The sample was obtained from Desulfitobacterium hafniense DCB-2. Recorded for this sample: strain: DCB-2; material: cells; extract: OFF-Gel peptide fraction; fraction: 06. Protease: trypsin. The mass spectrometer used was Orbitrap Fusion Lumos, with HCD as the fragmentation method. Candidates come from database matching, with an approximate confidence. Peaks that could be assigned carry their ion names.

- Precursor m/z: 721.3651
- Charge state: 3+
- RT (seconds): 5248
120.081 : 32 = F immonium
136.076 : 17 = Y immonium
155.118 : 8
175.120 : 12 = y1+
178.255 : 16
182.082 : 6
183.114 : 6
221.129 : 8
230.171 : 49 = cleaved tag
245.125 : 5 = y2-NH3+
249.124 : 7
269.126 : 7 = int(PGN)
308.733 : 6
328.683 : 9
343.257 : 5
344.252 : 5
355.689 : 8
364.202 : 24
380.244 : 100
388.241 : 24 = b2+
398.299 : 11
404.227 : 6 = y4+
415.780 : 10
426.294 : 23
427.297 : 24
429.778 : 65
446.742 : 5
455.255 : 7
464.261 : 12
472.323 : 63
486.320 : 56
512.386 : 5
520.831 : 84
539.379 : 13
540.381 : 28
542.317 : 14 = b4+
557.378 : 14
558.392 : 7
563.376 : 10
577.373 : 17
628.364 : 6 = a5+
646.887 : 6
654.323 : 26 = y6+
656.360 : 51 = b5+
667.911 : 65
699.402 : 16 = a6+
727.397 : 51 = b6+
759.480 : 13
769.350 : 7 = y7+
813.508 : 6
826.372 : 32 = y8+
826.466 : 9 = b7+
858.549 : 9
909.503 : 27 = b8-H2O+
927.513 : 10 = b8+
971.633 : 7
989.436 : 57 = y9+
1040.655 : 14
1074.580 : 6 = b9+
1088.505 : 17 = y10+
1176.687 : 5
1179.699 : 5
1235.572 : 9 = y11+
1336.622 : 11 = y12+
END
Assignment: (+229.16)-GTPGNAVTFVYGDSYAASR
Reliability: confident, 99%
Lower-ranked matches: none found
Precursor mass error: +4.2 ppm; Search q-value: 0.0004; Precursor neutral mass: 2161.073 Da; Order not shown by the fragments: G1-T2, P3-G4, S14-Y15, A16-S18